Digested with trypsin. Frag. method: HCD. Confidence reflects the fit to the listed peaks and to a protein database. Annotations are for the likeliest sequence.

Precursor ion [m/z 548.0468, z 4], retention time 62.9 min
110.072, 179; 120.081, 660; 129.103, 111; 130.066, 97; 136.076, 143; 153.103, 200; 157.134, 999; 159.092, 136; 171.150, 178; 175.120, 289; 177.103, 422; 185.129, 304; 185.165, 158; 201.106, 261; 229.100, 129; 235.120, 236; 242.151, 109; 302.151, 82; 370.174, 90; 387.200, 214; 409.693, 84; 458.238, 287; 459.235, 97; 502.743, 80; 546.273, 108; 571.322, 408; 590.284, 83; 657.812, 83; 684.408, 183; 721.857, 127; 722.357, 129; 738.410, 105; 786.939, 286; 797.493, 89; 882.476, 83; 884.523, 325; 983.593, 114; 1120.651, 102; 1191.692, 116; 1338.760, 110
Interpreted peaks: 175.120 -> y1 +R | 387.200 -> y3 +PD | 458.238 -> y4 +A | 571.322 -> y5 +L | 684.408 -> y6 +I | 797.493 -> y7 +L | 884.523 -> y8 +S | 983.593 -> y9 +V | 1120.651 -> y10 +H | 1191.692 -> y11 +A | 1338.760 -> y12 +F | 738.410 -> y13(2+) +H | 786.939 -> y14(2+) +P | 185.129 -> b2 +AL | 242.151 -> b3 +G | 370.174 -> y3-NH3 | 157.134 -> a2 | 201.106 -> internal-PM-CO | 229.100 -> internal-PM | 235.120 -> internal-PH | 302.151 -> internal-GFP | 590.284 -> internal-PHFAH | 110.072 -> Imm-H | 120.081 -> Imm-F
Sequence: ALGFPMPHFAHVSLILAPDR (confidence 0.99)
PTMs: none
Elemental formula: C103H157N27O24S
Calculated mass: 2188.1616 Da
Precursor error: -1.6 ppm
Bonds covered: 15 of 19
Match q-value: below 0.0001
Measured neutral mass: 2188.158 Da
Stretches of unproven order: A1-L2, F4-M6, P18-D19